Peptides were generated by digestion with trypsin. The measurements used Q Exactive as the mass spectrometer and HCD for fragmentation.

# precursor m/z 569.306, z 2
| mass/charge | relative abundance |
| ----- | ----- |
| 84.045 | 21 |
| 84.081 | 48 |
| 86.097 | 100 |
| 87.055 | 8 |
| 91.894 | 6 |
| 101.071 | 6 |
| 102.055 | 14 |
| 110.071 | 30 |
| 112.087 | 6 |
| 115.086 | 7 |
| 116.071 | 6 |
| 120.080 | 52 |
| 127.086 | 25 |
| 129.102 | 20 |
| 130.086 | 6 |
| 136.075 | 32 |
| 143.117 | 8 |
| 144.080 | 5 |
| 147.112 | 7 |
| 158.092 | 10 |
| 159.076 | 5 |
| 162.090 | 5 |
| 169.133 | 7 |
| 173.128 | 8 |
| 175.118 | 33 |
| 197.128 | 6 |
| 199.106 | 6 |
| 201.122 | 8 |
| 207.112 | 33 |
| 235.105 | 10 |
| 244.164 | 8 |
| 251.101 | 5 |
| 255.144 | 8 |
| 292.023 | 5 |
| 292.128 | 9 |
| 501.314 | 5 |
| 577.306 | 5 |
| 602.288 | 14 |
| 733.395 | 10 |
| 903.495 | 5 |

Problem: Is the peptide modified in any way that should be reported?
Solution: Modifications to report: none.

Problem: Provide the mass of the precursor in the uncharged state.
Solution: 1136.597 Da, i.e. (m/z − 1.00728) × 2.

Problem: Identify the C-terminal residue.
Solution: That is arginine (R).

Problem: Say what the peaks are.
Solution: 175.118 y1 +R | 577.306 y5 | 733.395 y7 +GV | 903.495 y9 +GL | 235.105 b2 +SF | 292.128 b3 +G | 158.092 y1-17 | 255.144 y2-17 | 207.112 a2 | 159.076 internal-TG | 86.097 imm(L/I) | 112.087 imm(R-17) | 120.080 imm(F)

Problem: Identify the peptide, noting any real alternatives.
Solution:
* SFGLGVFTGPR | 99%